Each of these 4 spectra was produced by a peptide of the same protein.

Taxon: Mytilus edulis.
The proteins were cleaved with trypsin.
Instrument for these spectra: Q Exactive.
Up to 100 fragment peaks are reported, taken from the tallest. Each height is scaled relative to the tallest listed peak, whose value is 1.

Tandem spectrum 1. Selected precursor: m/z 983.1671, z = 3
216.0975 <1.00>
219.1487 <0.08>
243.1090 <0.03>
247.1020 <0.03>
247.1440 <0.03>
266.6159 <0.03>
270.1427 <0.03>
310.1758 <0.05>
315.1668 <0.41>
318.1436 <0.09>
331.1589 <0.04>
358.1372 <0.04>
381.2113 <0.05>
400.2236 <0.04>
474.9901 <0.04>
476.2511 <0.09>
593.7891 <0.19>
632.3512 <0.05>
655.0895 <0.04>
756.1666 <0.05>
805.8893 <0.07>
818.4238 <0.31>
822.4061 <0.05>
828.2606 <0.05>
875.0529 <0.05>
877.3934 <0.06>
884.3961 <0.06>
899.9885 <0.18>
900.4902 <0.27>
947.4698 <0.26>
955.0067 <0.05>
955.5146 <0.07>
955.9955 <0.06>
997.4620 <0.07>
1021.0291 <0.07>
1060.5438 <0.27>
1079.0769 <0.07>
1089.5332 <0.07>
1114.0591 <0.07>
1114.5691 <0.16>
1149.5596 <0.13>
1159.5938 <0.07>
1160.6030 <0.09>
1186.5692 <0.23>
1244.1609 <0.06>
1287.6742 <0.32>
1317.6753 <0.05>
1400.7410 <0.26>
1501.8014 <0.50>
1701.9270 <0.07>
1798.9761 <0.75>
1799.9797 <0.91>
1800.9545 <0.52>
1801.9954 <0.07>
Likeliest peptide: SQVFSTAADNQPTVTIQVLEGERPMTK
Reliability: confident
Assignments:
476.2511,y4
632.3512,y5
818.4238,y7
947.4698,y8
1060.5438,y9
1159.5938,y10
1287.6742,y11
1400.7410,y12
1501.8014,y13
1701.9270,y15
1798.9761,y16
899.9885,y16^2
1021.0291,y18^2
1114.0591,y20^2
216.0975,b2
315.1668,b3
955.0067,y17-H2O^2
955.5146,y17-NH3^2
219.1487,internal VF-CO
243.1090,internal NQ
247.1440,internal VF
331.1589,internal STAA
358.1372,internal DNQ
900.4902,y16^2+i
1114.5691,y20^2+i
1160.6030,y10+i
1799.9797,y16+i

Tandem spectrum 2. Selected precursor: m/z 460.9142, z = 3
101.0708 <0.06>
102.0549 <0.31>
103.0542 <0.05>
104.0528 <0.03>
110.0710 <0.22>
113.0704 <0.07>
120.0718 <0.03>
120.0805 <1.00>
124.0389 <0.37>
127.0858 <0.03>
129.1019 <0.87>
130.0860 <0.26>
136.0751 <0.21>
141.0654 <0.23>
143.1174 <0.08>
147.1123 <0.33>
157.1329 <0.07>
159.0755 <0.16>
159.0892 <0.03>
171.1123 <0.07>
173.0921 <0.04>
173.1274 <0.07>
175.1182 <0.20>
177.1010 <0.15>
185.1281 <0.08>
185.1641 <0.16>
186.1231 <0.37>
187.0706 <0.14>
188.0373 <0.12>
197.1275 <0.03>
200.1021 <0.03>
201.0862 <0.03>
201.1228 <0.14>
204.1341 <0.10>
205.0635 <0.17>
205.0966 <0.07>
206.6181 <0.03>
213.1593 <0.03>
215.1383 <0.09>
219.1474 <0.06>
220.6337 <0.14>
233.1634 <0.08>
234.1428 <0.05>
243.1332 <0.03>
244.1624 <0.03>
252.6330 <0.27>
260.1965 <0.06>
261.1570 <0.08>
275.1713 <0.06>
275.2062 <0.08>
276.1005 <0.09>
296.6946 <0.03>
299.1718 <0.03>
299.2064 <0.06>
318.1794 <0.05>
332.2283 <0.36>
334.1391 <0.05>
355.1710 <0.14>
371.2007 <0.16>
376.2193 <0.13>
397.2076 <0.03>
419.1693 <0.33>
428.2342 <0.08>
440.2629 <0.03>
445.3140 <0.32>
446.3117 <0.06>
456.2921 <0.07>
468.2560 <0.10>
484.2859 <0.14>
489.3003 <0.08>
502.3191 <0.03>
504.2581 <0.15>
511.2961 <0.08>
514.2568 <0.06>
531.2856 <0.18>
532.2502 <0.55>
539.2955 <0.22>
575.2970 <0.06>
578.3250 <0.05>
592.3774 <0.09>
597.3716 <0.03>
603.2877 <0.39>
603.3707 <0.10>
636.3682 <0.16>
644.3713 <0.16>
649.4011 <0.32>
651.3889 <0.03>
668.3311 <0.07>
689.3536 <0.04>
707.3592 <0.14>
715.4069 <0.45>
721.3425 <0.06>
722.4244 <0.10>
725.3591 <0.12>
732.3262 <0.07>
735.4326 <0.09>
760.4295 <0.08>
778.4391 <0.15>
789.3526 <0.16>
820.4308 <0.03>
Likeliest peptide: M(+15.99)RDIAEGFLGKK
Reliability: confident
Assignments:
147.1123,y1
275.2062,y2
332.2283,y3
445.3140,y4
592.3774,y5
296.6946,y5^2
649.4011,y6
778.4391,y7
539.2955,y10^2
419.1693,b3
532.2502,b4
603.2877,b5
732.3262,b6
789.3526,b7
129.1019,y1-H2O
130.0860,y1-NH3
760.4295,y7-H2O
355.1710,b3-CH4SO
201.0862,b3-H2O^2
468.2560,b4-CH4SO
668.3311,b6-CH4SO
725.3591,b7-CH4SO
504.2581,a4
575.2970,a5
299.2064,internal LGK
318.1794,internal GFL
334.1391,internal EGF
102.0549,imm. E
104.0528,imm. M
120.0805,imm. F

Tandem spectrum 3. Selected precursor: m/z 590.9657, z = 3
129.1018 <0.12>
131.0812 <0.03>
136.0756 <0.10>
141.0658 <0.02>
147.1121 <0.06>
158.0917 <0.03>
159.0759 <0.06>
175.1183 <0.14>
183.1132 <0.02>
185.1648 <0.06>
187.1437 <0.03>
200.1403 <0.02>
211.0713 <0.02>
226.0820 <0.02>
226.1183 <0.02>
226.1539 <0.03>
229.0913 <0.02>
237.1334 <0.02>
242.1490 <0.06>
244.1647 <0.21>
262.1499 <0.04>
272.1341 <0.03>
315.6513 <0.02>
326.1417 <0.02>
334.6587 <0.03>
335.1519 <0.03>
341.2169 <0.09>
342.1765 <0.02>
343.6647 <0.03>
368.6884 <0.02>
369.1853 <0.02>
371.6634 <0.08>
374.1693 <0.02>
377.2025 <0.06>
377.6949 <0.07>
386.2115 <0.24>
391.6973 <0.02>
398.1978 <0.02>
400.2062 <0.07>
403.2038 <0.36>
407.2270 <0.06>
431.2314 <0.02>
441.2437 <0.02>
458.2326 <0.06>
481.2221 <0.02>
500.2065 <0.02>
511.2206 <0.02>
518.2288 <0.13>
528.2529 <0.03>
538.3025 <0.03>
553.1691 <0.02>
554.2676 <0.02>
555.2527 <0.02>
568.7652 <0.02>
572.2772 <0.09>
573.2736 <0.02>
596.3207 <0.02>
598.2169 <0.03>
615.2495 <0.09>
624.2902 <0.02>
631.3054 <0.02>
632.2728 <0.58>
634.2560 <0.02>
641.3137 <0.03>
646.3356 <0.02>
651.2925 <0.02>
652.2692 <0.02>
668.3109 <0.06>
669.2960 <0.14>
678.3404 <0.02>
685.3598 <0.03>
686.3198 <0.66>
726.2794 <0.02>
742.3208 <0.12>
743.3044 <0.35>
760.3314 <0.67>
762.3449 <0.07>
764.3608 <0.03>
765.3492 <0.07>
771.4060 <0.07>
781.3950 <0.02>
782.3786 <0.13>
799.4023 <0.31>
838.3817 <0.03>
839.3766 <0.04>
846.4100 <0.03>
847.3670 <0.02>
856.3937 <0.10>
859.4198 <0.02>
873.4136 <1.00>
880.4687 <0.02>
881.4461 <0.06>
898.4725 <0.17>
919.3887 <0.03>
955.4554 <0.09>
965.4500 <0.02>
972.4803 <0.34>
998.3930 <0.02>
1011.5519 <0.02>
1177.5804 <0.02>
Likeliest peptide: GTGNKNNIVIQNDNNR
Reliability: confident
Assignments:
175.1183,y1
403.2038,y3
518.2288,y4
632.2728,y5
760.3314,y6
873.4136,y7
972.4803,y8
159.0759,b2
458.2326,b5
572.2772,b6
686.3198,b7
343.6647,b7^2
799.4023,b8
400.2062,b8^2
898.4725,b9
1011.5519,b10
158.0917,y1-NH3
272.1341,y2-NH3
615.2495,y5-NH3
742.3208,y6-H2O
743.3044,y6-NH3
371.6634,y6-H2O^2
856.3937,y7-NH3
955.4554,y8-NH3
141.0658,b2-H2O
554.2676,b6-H2O
555.2527,b6-NH3
668.3109,b7-H2O
669.2960,b7-NH3
334.6587,b7-H2O^2
335.1519,b7-NH3^2
781.3950,b8-H2O
782.3786,b8-NH3
880.4687,b9-H2O
881.4461,b9-NH3
131.0812,a2
771.4060,a8
229.0913,internal NN
242.1490,internal IQ
341.2169,internal VIQ
342.1765,internal NNI
441.2437,internal NNIV

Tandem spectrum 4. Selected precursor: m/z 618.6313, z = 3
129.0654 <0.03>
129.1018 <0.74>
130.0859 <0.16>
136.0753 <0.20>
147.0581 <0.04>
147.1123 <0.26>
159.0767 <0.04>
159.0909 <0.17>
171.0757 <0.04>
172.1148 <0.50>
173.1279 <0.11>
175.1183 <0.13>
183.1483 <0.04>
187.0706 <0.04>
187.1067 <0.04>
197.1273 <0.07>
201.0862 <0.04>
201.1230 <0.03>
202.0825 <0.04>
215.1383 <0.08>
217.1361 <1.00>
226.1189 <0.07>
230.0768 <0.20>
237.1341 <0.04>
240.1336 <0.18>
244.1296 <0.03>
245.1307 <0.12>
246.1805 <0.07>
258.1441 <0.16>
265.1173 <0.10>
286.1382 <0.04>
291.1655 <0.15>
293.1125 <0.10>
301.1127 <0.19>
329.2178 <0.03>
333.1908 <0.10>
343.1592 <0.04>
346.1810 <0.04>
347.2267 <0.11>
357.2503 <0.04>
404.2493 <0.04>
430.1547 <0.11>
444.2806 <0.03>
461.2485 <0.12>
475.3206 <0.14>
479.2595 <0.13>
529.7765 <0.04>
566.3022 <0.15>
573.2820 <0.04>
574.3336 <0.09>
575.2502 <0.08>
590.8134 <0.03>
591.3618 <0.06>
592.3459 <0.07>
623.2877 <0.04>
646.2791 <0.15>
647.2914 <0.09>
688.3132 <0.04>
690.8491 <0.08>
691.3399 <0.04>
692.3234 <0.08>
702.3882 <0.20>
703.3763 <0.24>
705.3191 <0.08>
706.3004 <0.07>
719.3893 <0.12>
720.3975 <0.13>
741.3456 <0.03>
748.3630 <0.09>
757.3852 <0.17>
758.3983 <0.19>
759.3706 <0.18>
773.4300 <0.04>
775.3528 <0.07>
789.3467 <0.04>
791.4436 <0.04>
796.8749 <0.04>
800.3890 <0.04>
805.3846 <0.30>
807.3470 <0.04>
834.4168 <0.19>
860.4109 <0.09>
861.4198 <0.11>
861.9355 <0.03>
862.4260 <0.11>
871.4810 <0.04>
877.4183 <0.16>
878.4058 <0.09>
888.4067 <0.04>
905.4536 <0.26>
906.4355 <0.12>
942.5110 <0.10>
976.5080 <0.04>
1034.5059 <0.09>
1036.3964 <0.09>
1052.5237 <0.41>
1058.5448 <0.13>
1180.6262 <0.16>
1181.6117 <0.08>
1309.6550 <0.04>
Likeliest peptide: MINDAEKFADEDKTVK
Reliability: fairly confident
Assignments:
147.1123,y1
246.1805,y2
347.2267,y3
475.3206,y4
719.3893,y6
834.4168,y7
905.4536,y8
1052.5237,y9
1180.6262,y10
590.8134,y10^2
1309.6550,y11
690.8491,y12^2
748.3630,y13^2
805.3846,y14^2
861.9355,y15^2
245.1307,b2
129.1018,y1-H2O
130.0859,y1-NH3
329.2178,y3-H2O
1034.5059,y9-H2O
796.8749,y14-NH3^2
217.1361,a2
301.1127,internal NDA
343.1592,internal IND
430.1547,internal NDAE

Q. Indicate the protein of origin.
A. HSPA5 (MEDL_40066, A0A8S3T5E1).

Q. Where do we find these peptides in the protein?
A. MRDIAEGFLGKK (170-181), SQVFSTAADNQPTVTIQVLEGERPMTK (465-491), GTGNKNNIVIQNDNNR (534-549), MINDAEKFADEDKTVK (558-573).

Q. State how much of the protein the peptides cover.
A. The covered part amounts to 71 of 679 residues (10%).